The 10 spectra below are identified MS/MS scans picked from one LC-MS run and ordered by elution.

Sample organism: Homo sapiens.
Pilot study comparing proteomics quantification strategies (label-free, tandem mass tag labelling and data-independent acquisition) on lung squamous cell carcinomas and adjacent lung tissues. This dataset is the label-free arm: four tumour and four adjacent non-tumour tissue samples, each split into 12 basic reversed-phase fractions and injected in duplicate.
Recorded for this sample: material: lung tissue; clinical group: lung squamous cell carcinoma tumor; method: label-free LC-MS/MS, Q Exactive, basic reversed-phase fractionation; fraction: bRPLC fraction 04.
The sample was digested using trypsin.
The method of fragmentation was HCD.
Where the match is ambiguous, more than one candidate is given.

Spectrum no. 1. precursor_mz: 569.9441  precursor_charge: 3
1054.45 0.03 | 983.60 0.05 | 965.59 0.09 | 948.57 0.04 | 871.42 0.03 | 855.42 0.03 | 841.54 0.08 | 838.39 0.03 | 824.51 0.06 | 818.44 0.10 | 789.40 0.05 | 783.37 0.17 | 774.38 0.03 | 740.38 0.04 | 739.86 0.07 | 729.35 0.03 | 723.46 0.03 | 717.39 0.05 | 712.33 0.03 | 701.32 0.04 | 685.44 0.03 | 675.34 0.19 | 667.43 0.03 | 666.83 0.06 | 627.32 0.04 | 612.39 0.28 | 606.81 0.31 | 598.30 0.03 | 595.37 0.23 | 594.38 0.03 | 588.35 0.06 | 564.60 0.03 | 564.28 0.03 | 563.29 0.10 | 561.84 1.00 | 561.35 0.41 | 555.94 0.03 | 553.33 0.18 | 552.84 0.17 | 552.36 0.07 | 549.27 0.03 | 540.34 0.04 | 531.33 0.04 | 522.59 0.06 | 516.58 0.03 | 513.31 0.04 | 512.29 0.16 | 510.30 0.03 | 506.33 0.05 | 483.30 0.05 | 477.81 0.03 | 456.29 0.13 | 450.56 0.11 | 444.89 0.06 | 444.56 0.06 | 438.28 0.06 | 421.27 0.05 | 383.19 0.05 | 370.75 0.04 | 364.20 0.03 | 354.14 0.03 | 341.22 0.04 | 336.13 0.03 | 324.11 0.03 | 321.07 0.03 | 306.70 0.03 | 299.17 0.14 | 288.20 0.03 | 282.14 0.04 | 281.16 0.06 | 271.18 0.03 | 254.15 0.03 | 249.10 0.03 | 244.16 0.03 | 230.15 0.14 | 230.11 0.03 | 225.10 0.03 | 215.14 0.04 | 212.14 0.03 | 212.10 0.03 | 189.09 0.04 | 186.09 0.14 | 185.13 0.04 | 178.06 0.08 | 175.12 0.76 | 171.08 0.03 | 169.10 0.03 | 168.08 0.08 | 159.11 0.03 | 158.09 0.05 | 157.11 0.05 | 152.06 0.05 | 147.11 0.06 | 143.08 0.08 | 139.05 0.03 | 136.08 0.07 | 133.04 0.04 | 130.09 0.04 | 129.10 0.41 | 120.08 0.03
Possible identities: {"(carb)-VSEHSGGRDLDSLHR": "98%"}
Mass error: +1.2 ppm | Residues the ladder does not order: G6-L10, S12-H14
Labelled peaks: 143.08 is b1; 157.11 is y1-18; 158.09 is y1-17; 175.12 is y1; 212.10 is b2-18; 230.11 is b2; 336.13 is int SEH-18; 354.14 is int SEH; 450.56 is y12^3+; 512.29 is y4; 522.59 is y14^3+; 563.29 is y10^2+; 598.30 is y11-17^2+; 606.81 is y11^2+; 627.32 is y5; 666.83 is y12-17^2+; 675.34 is y12^2+; 739.86 is y13^2+; 783.37 is y14^2+

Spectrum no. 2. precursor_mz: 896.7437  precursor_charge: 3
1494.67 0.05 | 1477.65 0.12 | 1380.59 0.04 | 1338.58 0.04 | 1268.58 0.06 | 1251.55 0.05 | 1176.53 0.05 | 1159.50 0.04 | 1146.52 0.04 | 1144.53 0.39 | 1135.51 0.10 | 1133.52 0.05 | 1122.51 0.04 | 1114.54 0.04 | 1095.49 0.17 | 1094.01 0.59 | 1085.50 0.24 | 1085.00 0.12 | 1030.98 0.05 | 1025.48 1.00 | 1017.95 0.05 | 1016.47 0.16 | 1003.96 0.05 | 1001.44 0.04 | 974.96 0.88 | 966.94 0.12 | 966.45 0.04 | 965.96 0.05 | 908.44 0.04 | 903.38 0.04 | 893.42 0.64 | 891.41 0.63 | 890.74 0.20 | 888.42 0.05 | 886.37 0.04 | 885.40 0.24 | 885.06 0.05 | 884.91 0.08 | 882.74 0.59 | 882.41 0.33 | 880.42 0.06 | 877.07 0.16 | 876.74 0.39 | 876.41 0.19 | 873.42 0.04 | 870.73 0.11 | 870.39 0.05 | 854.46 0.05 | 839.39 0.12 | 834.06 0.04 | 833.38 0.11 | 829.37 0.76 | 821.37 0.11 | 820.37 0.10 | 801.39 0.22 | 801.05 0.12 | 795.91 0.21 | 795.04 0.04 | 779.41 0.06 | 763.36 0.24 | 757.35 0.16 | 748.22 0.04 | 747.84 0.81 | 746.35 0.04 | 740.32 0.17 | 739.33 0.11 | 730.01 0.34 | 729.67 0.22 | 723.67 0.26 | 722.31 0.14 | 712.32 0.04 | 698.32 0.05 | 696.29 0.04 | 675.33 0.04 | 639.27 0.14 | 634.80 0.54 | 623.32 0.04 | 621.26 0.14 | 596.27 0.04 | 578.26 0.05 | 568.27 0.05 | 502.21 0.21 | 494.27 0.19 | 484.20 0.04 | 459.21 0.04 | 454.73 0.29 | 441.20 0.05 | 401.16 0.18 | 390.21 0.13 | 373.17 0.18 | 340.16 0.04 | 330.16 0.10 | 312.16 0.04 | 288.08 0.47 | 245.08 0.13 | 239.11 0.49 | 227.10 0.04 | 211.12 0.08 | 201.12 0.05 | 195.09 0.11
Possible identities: {"(carb)-EDITHTYKYPEGSSEEREAFTR": "99%"}
Mass error: -0.3 ppm | Residues the ladder does not order: P10-E11, S13-E15, F20-R22
Labelled peaks: 211.12 is int TH-28; 227.10 is int PE; 239.11 is int TH; 288.08 is b2; 312.16 is y5^2+; 330.16 is int DIT; 340.16 is int THT; 373.17 is a3; 390.21 is y6^2+; 401.16 is b3; 454.73 is y7^2+; 484.20 is b4-18; 494.27 is y4; 502.21 is b4; 621.26 is b5-18; 623.32 is y5; 634.80 is y11^2+; 639.27 is b5; 722.31 is b6-18; 739.33 is b12^2+; 740.32 is b6; 747.84 is y13^2+; 763.36 is y19^3+; 779.41 is y6; 801.05 is y20^3+; 801.39 is y20^3+ 13C; 820.37 is y14-18^2+; 829.37 is y14^2+; 839.39 is y21^3+; 884.91 is y15-17^2+; 890.74 is precursor-18^3+; 893.42 is y15^2+; 903.38 is b7; 908.44 is y7; 965.96 is y16-18^2+; 966.45 is y16-17^2+; 974.96 is y16^2+; 1016.47 is y17-18^2+; 1025.48 is y17^2+; 1085.00 is y18-18^2+; 1085.50 is y18-17^2+; 1094.01 is y18^2+; 1133.52 is b19^2+; 1135.51 is y19-18^2+; 1144.53 is y19^2+; 1176.53 is b9-18; 1251.55 is y11-17; 1268.58 is y11; 1380.59 is y12-17; 1477.65 is b12; 1494.67 is y13

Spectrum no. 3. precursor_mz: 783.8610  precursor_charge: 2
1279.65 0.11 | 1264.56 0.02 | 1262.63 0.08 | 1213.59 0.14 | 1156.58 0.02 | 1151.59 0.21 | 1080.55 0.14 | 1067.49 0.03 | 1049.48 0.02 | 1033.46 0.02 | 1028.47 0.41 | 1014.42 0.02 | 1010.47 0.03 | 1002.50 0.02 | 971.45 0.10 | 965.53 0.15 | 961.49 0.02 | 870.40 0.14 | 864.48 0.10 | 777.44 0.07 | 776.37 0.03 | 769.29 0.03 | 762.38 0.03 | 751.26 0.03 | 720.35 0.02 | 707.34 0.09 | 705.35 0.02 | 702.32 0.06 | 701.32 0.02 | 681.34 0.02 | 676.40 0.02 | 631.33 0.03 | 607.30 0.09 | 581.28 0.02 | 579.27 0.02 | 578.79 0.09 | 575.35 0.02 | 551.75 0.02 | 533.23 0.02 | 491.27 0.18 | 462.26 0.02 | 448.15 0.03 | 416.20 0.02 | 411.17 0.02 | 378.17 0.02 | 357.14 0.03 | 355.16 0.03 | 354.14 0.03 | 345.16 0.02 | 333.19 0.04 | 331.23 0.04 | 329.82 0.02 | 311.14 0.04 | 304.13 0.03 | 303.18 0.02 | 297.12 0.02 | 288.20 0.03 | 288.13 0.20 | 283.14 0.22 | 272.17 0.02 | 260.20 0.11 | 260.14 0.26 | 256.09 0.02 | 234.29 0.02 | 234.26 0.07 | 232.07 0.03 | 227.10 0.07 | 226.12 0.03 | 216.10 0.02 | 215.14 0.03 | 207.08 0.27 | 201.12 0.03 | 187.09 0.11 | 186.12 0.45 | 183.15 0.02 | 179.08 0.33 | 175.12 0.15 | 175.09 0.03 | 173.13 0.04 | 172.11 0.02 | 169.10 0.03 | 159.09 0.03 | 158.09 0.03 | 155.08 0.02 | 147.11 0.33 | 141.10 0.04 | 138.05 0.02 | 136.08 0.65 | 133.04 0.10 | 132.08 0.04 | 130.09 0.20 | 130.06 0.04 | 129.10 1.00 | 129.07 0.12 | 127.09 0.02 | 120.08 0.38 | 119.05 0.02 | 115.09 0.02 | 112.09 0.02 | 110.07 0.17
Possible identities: {"(carb)-YFGKGTYTDC(cam)AIK": "90%"}
Mass error: -7.0 ppm | Residues the ladder does not order: T8-D9
Labelled peaks: 120.08 is Imm-F; 129.10 is y1-18; 130.09 is y1-17; 133.04 is Imm-C(cam); 136.08 is Imm-Y; 147.11 is y1; 179.08 is a1; 186.12 is int GK; 207.08 is b1; 232.07 is int C(cam)A; 260.20 is y2; 331.23 is y3; 333.19 is int FGK; 345.16 is int C(cam)AI; 354.14 is b2; 448.15 is int TDC(cam)A; 491.27 is y4; 578.79 is y10^2+; 607.30 is y11^2+; 707.34 is y6; 870.40 is y7; 971.45 is y8; 1010.47 is y9-18; 1028.47 is y9; 1156.58 is y10; 1213.59 is y11
Probable second peptide in the scan: TWQADTSTTLSSIR, 2+, precursor 783.89. Ions: 175.12 is y1; 288.13 is b2; 288.20 is y2; 416.20 is b3; 462.26 is y4; 575.35 is y5; 676.40 is y6; 777.44 is y7; 864.48 is y8; 965.53 is y9; 1080.55 is y10; 1151.59 is y11; 1279.65 is y12

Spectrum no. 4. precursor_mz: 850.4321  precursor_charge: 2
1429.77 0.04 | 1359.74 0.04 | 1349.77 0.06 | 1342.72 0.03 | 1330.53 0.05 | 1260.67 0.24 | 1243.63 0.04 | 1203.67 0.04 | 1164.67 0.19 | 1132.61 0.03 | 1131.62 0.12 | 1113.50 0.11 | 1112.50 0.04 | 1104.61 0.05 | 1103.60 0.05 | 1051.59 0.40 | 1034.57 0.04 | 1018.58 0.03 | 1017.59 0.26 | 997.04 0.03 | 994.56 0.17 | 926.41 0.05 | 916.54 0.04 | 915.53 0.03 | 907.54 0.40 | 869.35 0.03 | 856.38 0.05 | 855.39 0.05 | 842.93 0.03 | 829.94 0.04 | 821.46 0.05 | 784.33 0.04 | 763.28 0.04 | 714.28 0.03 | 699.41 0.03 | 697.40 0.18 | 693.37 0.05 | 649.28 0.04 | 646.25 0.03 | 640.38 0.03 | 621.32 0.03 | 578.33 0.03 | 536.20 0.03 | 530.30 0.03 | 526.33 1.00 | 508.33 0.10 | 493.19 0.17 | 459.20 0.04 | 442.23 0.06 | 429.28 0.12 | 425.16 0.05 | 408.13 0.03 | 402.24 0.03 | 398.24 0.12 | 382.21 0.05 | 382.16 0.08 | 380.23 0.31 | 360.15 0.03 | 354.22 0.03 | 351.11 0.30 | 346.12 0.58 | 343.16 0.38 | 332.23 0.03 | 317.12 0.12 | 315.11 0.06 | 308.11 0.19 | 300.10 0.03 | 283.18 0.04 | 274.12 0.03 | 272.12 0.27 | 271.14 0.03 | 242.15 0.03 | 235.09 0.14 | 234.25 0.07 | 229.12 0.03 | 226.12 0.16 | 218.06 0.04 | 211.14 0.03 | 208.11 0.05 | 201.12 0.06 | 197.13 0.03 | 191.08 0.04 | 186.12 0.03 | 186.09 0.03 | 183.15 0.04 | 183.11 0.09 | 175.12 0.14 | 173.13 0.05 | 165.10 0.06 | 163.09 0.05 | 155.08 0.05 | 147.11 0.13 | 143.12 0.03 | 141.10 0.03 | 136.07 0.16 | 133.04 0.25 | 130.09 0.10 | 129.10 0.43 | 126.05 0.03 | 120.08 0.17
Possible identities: {"(carb)-FC(cam)GQLGSPLGNPPGKK": "99%"}
Mass error: -0.9 ppm | Residues the ladder does not order: P8-L9, G14-K15
Labelled peaks: 120.08 is Imm-F; 129.10 is y1-18; 130.09 is y1-17; 133.04 is Imm-C(cam); 147.11 is y1; 163.09 is a1; 191.08 is b1; 283.18 is int PGK; 332.23 is y3; 346.12 is int C(cam)GQ; 351.11 is b2; 380.23 is int PPGK; 382.21 is int PLGN; 408.13 is b3; 429.28 is y4; 459.20 is int C(cam)GQL; 526.33 is y5; 536.20 is b4; 640.38 is y6; 649.28 is b5; 697.40 is y7; 907.54 is y9; 994.56 is y10; 1034.57 is y11-17; 1051.59 is y11; 1164.67 is y12; 1349.77 is y14

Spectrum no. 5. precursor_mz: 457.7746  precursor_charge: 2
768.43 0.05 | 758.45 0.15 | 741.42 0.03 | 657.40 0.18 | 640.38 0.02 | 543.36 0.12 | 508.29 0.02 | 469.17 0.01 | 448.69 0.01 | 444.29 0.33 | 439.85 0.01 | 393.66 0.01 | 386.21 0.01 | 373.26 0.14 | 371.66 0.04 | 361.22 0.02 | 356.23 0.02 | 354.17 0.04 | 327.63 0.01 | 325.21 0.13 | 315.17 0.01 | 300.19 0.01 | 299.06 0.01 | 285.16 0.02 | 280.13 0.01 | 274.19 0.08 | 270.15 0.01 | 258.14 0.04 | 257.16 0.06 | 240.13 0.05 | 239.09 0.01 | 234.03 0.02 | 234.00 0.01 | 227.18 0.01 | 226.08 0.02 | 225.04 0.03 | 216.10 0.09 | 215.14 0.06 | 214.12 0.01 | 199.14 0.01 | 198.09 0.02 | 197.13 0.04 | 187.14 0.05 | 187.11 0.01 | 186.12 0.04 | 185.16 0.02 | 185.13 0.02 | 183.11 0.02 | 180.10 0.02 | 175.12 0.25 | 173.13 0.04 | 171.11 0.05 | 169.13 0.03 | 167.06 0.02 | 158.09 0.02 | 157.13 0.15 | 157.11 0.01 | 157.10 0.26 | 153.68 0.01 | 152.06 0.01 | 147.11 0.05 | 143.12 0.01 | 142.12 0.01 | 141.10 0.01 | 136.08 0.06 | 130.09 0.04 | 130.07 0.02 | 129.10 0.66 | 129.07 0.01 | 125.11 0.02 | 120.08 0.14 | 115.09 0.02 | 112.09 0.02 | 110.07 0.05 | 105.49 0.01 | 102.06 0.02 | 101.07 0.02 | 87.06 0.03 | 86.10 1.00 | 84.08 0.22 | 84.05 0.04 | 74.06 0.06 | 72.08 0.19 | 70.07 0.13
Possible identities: {"(carb)-LTNVAVVR": "99%"}
Mass error: +0.1 ppm | Residues the ladder does not order: none
Labelled peaks: 72.08 is Imm-V; 74.06 is Imm-T; 86.10 is Imm-L/I; 87.06 is Imm-N; 112.09 is Imm-R-17; 129.10 is a1; 143.12 is int VA-28; 157.10 is b1; 157.11 is y1-18; 158.09 is y1-17; 171.11 is int VA; 175.12 is y1; 186.12 is int NV-28; 198.09 is int TN-18; 199.14 is int VV; 214.12 is int NV; 216.10 is int TN; 240.13 is b2-18; 257.16 is y2-17; 258.14 is b2; 274.19 is y2; 285.16 is int NVA; 315.17 is int TNV; 356.23 is y3-17; 373.26 is y3; 444.29 is y4; 543.36 is y5; 640.38 is y6-17; 657.40 is y6; 741.42 is y7-17; 758.45 is y7

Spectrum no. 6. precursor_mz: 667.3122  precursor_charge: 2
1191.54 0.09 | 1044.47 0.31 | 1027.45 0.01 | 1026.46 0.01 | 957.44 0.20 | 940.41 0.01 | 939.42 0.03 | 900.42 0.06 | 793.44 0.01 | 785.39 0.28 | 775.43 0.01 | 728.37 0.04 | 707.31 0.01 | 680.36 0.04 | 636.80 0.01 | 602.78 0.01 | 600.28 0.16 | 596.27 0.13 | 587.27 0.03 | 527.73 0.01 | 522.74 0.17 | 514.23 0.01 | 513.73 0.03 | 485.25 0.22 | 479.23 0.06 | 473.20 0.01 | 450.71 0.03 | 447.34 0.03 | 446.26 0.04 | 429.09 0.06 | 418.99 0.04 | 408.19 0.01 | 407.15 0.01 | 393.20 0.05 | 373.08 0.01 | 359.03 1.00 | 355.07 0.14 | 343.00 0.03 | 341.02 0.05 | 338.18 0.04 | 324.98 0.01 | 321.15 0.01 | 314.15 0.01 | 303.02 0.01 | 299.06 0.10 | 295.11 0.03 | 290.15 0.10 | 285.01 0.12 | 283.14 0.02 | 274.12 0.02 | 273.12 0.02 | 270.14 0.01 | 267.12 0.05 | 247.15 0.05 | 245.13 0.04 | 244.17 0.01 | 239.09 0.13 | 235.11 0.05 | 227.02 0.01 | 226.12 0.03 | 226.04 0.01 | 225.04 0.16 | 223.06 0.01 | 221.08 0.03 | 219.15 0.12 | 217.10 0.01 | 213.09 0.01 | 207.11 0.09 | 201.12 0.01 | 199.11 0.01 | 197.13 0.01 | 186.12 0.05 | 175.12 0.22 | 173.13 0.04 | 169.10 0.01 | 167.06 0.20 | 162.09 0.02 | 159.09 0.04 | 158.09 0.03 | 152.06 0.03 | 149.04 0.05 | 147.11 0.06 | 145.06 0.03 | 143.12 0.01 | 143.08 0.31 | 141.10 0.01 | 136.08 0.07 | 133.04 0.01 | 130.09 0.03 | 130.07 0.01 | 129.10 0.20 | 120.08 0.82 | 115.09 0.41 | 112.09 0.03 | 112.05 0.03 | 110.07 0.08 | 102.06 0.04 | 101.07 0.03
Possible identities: {"(carb)-VFSGDGKDFYR": "99%"}
Mass error: -0.0 ppm | Residues the ladder does not order: none
Labelled peaks: 112.09 is Imm-R-17; 115.09 is a1; 120.08 is Imm-F; 136.08 is Imm-Y; 143.08 is b1; 145.06 is int SG; 158.09 is y1-17; 175.12 is y1; 186.12 is int GK; 207.11 is int FS-28; 217.10 is int FS-18; 235.11 is int FS; 290.15 is b2; 321.15 is y2-17; 338.18 is y2; 393.20 is y6^2+; 407.15 is int FSGD; 450.71 is y7^2+; 479.23 is y8^2+; 485.25 is y3; 513.73 is y9-18^2+; 514.23 is y9-17^2+; 522.74 is y9^2+; 587.27 is y10-18^2+; 596.27 is y10^2+; 600.28 is y4; 728.37 is y5; 785.39 is y6; 900.42 is y7; 939.42 is y8-18; 940.41 is y8-17; 957.44 is y8; 1026.46 is y9-18; 1027.45 is y9-17; 1044.47 is y9; 1191.54 is y10

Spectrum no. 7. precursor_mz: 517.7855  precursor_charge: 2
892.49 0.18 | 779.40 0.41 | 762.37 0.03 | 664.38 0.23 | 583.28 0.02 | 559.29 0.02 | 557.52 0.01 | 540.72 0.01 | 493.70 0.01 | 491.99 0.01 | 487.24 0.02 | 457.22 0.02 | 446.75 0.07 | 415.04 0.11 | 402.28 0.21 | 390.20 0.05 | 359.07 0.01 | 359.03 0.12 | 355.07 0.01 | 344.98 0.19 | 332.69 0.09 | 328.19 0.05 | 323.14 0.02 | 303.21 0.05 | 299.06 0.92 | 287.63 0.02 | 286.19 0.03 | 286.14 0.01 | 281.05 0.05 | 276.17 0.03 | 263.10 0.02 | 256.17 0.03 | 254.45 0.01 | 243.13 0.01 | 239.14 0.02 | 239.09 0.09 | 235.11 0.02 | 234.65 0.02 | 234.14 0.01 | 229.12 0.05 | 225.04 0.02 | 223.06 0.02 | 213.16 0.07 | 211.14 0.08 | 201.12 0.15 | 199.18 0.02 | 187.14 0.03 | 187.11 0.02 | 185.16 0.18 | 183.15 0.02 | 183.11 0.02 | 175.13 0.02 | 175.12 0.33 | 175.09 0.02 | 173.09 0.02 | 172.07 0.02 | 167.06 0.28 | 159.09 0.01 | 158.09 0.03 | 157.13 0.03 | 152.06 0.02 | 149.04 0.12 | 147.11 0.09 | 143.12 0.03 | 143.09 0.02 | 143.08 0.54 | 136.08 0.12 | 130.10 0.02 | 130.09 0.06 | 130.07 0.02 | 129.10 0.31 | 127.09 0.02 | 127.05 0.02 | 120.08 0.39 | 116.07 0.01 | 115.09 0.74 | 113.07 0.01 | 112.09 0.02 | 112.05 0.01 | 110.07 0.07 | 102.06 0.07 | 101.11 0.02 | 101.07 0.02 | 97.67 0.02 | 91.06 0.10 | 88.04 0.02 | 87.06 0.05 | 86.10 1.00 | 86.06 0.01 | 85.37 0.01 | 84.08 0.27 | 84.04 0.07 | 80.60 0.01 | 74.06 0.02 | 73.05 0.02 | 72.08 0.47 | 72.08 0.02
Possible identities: {"(carb)-VLDFDVKR": "99%"}
Mass error: +0.8 ppm | Residues the ladder does not order: F4-D5
Labelled peaks: 72.08 is Imm-V; 84.08 is Imm-K-17; 86.10 is Imm-L/I; 88.04 is Imm-D; 101.11 is Imm-K; 112.09 is Imm-R-17; 115.09 is a1; 120.08 is Imm-F; 143.08 is b1; 158.09 is y1-17; 175.12 is y1; 201.12 is int LD-28; 229.12 is int LD; 235.11 is int DF-28; 256.17 is b2; 263.10 is int DF; 286.19 is y2-17; 303.21 is y2; 332.69 is y5^2+; 390.20 is y6^2+; 402.28 is y3; 446.75 is y7^2+; 664.38 is y5; 762.37 is y6-17; 779.40 is y6; 892.49 is y7

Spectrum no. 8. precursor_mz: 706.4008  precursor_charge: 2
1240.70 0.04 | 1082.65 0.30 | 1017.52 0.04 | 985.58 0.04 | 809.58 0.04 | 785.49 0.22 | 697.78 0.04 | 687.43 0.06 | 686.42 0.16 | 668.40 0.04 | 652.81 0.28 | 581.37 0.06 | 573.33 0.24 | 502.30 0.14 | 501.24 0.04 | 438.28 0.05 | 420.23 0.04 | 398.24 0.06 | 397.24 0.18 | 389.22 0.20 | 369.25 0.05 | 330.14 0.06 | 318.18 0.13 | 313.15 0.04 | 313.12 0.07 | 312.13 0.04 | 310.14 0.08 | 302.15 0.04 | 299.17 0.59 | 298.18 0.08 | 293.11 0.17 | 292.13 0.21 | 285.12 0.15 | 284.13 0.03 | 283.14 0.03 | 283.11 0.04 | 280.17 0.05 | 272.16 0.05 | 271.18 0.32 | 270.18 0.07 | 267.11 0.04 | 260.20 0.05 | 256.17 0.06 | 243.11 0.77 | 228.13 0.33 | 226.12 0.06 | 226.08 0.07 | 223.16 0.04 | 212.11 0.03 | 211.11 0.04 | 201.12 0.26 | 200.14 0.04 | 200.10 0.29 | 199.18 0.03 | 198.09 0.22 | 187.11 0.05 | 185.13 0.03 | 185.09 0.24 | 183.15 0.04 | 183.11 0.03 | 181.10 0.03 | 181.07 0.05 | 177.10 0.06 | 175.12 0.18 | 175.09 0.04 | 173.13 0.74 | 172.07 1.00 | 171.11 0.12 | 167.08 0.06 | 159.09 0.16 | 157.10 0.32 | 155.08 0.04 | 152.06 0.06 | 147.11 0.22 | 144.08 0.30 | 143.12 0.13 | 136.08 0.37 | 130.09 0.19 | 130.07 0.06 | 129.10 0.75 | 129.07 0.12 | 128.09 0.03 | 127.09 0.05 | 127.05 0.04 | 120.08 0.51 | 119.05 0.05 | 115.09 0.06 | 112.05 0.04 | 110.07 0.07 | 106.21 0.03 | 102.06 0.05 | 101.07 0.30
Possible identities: {"(carb)-QASPSIVIALAGNK": "99%"}
Mass error: +2.8 ppm | Residues the ladder does not order: P4-I6, G12-N13
Labelled peaks: 101.07 is Imm-Q; 129.10 is y1-18; 130.09 is y1-17; 144.08 is a1; 147.11 is y1; 172.07 is b1; 226.08 is b2-17; 243.11 is b2; 256.17 is int ALA; 280.17 is int PSI-18; 298.18 is int PSI; 302.15 is a3; 312.13 is b3-18; 313.12 is b3-17; 318.18 is y3; 330.14 is b3; 369.25 is int IALA; 389.22 is y4; 397.24 is int PSIV; 502.30 is y5; 573.33 is y6; 686.42 is y7; 785.49 is y8; 1082.65 is y11

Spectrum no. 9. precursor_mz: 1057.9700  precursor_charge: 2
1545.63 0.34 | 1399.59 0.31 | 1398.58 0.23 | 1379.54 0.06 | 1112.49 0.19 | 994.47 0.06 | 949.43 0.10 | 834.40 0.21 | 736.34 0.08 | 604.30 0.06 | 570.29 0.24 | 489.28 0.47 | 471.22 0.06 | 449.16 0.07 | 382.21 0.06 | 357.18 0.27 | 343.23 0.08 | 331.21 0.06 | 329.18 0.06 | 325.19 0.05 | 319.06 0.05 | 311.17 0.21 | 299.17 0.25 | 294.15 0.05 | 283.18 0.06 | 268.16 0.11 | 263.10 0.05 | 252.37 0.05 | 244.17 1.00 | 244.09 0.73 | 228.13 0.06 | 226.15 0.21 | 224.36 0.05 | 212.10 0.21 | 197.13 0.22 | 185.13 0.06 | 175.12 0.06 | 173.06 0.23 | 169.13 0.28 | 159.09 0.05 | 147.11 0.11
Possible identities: {"(carb)-EALNVFGNDYDTEDGTGVR": "99%"}
Mass error: +3.1 ppm | Residues the ladder does not order: G7-D9, T12-E13, G15-T16, G17-V18
Labelled peaks: 173.06 is b1; 175.12 is y1; 185.13 is int AL; 228.13 is int LN; 244.09 is b2; 299.17 is int ALN; 329.18 is a3; 331.21 is y3; 357.18 is b3; 471.22 is b4; 489.28 is y5; 570.29 is b5; 604.30 is y6; 834.40 is y8; 949.43 is y9; 1112.49 is y10; 1398.58 is y13; 1399.59 is y13 13C; 1545.63 is y14

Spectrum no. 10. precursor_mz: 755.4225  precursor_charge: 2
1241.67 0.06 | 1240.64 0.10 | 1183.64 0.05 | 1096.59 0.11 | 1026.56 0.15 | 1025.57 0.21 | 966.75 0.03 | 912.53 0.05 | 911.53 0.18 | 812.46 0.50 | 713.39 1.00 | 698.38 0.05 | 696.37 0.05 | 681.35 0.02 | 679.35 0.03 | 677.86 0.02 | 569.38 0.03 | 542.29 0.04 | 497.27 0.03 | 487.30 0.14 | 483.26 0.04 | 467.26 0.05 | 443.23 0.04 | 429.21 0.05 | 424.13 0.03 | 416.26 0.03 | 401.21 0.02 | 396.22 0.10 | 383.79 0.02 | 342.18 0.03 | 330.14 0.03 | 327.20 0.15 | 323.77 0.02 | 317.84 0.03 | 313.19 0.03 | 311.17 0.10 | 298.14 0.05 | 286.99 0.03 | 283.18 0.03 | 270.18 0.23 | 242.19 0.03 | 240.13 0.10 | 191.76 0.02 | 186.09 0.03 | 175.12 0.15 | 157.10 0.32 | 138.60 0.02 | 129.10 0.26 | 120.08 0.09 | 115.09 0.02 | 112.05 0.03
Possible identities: {"(carb)-LLGSANVVPEALQR": "99%"}
Mass error: -0.4 ppm | Residues the ladder does not order: S4-A5, P9-E10, L12-Q13
Labelled peaks: 129.10 is a1; 157.10 is b1; 175.12 is y1; 186.09 is int AN; 242.19 is a2; 270.18 is b2; 298.14 is int PEA; 313.19 is int NVV; 327.20 is b3; 330.14 is int GSAN; 396.22 is b4-18; 416.26 is y3; 467.26 is b5-18; 487.30 is y4; 681.35 is b7-17; 696.37 is y6-17; 698.38 is b7; 713.39 is y6; 812.46 is y7; 911.53 is y8; 1025.57 is y9; 1183.64 is y11